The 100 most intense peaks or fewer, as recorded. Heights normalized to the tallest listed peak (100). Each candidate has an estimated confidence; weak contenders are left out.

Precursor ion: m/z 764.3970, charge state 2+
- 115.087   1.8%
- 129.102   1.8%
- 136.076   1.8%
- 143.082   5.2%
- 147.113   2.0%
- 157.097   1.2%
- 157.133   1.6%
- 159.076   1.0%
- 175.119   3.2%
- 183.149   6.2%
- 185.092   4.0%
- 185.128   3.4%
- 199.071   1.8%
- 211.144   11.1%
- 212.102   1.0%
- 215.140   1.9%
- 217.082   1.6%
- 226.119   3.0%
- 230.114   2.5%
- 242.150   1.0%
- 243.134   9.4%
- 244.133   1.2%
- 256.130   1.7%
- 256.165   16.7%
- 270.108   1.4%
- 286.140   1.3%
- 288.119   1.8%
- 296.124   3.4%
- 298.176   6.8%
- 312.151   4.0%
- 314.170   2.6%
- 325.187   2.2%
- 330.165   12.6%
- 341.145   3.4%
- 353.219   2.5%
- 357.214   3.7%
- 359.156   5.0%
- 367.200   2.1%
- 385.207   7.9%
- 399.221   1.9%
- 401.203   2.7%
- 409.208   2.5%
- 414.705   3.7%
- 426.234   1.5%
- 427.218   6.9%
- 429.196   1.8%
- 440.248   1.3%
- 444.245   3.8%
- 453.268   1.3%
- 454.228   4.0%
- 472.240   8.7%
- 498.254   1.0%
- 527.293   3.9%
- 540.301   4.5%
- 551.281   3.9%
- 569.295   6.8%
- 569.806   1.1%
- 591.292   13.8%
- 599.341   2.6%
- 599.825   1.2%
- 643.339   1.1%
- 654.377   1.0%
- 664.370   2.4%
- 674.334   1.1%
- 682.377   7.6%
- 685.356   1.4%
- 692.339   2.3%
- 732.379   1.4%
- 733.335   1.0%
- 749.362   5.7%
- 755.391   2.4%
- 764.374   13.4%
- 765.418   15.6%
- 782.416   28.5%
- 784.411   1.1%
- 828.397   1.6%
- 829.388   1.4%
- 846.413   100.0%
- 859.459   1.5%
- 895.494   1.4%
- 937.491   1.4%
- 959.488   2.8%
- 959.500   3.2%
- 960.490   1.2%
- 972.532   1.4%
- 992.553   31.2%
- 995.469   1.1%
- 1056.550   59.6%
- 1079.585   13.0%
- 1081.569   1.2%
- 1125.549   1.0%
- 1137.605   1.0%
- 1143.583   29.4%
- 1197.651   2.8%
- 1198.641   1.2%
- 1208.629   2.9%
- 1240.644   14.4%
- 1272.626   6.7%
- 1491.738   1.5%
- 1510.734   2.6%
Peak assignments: 846.413 -> y8 | 1056.550 -> y10 | 992.553 -> y10-CH4SO | 1143.583 -> y11 | 782.416 -> y8-CH4SO | 256.165 -> b3 | 591.292 -> y5 | 1079.585 -> y11-CH4SO | 330.165 -> int. LES | 211.144 -> int. PL | 243.134 -> int. LE | 472.240 -> b5 | 385.207 -> b4 | 682.377 -> b7 | 427.218 -> int. LESP | 569.295 -> b6 | 298.176 -> int. SPL | 1272.626 -> y12 | 183.149 -> int. PL-CO | 749.362 -> y7 | 143.082 -> b2 | 454.228 -> b5-H2O | 185.092 -> int. SP | 551.281 -> b6-H2O | 527.293 -> y5-CH4SO | 444.245 -> a5 | 414.705 -> y8-H2O 2+ | 357.214 -> a4 | 185.128 -> int. AL | 959.500 -> y9 | 175.119 -> y1 | 1208.629 -> y12-CH4SO | 401.203 -> int. ALES | 314.170 -> int. ALE | 664.370 -> b7-H2O | 755.391 -> prec-H2O 2+ | 692.339 -> y6 | 367.200 -> b4-H2O | 215.140 -> int. LE-CO | 199.071 -> int. ES-H2O | 115.087 -> a2 | 256.130 -> int. PGT | 828.397 -> y8-H2O | 217.082 -> int. ES | 157.133 -> int. AL-CO | 937.491 -> b10 | 829.388 -> y8-NH3 | 895.494 -> y9-CH4SO | 157.097 -> int. SP-CO | 674.334 -> y6-H2O | 159.076 -> int. GT
Proposed peptide: AALESPLPGTPTAM[Oxidation]R, probability 0.99
Elemental formula: C65H110N18O22S | Calculated mass: 1526.7763 Da | Error: +2.1 ppm | Matched intensity: 78% | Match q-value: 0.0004 | Residues the ladder does not order: P11-M14

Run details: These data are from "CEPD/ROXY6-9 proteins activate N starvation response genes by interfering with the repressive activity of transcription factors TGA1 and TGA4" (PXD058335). Taxonomy: Arabidopsis thaliana. Sample details: strain: Col-0; material: root; treatment: biotin 150 µM, 1 h; extract: streptavidin pull-down of biotinylated proteins. Cleaved with trypsin. The data come from Q Exactive HF. Multiply charged fragments may be listed at their singly charged m/z, since the data were charge-deconvoluted.